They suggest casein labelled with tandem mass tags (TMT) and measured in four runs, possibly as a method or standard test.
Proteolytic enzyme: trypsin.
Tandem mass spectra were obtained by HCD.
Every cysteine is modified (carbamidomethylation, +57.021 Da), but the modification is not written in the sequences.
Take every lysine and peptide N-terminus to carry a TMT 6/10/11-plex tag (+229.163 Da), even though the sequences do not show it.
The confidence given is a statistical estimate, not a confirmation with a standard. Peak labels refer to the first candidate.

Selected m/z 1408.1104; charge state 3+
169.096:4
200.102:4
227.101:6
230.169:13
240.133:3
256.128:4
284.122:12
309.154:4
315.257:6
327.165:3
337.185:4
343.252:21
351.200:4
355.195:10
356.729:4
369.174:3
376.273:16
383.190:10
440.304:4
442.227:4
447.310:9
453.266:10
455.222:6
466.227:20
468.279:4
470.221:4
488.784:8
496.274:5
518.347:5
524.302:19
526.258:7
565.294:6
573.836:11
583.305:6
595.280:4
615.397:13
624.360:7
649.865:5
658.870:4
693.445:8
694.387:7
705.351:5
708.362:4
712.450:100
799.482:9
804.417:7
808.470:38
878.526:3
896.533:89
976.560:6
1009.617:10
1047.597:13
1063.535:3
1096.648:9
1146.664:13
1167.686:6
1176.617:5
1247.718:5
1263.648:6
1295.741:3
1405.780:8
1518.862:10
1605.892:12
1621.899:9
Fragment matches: 169.096 int(PA), 200.102 int(QA), 227.101 int(PE), 230.169 cleaved tag, 240.133 int(PAA), 256.128 int(PAS), 284.122 int(DPA), 315.257 a1, 327.165 int(PASA), 337.185 int(PPAA), 343.252 b1, 351.200 int(PPGV), 356.729 y5^2, 369.174 int(PGVD), 376.273 y1, 383.190 int(VDPA), 440.304 b2, 447.310 y2, 455.222 int(PASAQ), 466.227 int(PPGVD), 496.274 int(PEGVL), 518.347 y3, 526.258 int(PASAQA), 583.305 int(PEGVLS), 615.397 y4, 693.445 b5, 712.450 y5, 799.482 y6, 808.470 b6, 878.526 y7-H2O, 896.533 y7, 976.560 b8, 1009.617 y8, 1047.597 b9, 1096.648 y9, 1146.664 b10, 1167.686 y10, 1247.718 b11, 1295.741 y11, 1405.780 b13, 1518.862 b14, 1605.892 b15, 1621.899 y15
Candidate: LPPGVDPAAVTSALSPEGVLSIQATPASAQASLPSPPAAK
Match confidence: very high
Mods: only the fixed ones
Elemental formula: C183[13C]8H315N45[15N]2O59
Theoretical neutral mass: 4221.3302 Da
Precursor mass error: -4.9 ppm
Explained intensity: 80%
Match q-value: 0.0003
Measured neutral mass: 4221.309 Da